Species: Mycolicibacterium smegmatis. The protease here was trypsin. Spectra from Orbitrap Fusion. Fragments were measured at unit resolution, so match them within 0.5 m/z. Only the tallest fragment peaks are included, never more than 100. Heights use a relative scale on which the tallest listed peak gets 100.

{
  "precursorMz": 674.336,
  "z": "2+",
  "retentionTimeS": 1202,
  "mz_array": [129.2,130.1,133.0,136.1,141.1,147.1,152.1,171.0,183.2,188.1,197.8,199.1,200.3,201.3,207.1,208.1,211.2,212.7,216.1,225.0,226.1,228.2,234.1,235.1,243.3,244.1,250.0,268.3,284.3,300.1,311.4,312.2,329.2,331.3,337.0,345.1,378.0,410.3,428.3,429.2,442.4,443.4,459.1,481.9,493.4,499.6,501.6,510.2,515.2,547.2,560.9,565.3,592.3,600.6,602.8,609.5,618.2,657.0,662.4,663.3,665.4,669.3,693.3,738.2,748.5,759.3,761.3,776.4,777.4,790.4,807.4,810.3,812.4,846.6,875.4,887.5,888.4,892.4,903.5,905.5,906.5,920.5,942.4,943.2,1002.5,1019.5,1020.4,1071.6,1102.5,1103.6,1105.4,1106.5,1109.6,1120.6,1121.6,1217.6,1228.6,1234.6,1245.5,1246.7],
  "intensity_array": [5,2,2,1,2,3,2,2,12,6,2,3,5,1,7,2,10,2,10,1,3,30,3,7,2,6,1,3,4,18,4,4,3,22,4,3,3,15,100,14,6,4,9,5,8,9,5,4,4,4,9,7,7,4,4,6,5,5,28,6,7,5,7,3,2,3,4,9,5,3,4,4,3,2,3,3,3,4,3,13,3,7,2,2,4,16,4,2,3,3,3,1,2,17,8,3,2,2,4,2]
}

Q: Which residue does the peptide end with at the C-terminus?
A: Residue: lysine (K).

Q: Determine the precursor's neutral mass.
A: 1346.657 Da, found by subtracting 1.00728 from the m/z and multiplying the difference by 2.

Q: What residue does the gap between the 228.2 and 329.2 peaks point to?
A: Spacing 101.0 -> threonine (T), residue mass 101.0.

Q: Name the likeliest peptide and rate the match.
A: LNTNENPHPPSK
Certainty: 0.99

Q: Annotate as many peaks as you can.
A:
* 147.1 = y1
* 234.1 = y2
* 331.3 = y3
* 428.3 = y4
* 565.3 = y5
* 662.4 = y6
* 776.4 = y7
* 905.5 = y8
* 1019.5 = y9
* 1120.6 = y10
* 560.9 = y10++
* 1234.6 = y11
* 228.2 = b2
* 329.2 = b3
* 920.5 = b8
* 129.2 = y1-H2O
* 216.1 = y2-H2O
* 410.3 = y4-H2O
* 887.5 = y8-H2O
* 1002.5 = y9-NH3
* 1102.5 = y10-H2O
* 1103.6 = y10-NH3
* 1217.6 = y11-NH3
* 211.2 = b2-NH3
* 669.3 = b6-NH3
* 200.3 = a2
* 892.4 = a8
* 429.2 = y4 M+1
* 663.3 = y6 M+1
* 777.4 = y7 M+1
* 906.5 = y8 M+1
* 1020.4 = y9 M+1
* 1121.6 = y10 M+1